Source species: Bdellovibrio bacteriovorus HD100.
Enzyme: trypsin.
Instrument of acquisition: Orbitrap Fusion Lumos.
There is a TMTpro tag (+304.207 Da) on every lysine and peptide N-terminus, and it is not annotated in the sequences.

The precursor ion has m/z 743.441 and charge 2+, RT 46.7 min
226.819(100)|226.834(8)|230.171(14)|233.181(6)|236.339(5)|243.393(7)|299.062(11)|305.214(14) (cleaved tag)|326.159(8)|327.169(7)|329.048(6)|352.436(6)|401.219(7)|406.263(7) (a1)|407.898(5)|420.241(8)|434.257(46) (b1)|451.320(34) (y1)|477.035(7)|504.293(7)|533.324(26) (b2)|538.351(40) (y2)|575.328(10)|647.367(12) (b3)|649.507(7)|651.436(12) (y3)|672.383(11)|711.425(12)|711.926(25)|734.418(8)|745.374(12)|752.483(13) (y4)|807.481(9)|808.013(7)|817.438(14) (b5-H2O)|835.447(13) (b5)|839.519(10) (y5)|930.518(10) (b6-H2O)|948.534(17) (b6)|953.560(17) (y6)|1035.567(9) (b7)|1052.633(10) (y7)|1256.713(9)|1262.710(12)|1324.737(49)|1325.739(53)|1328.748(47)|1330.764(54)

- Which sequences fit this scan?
    EVNSTISK, probability 0.99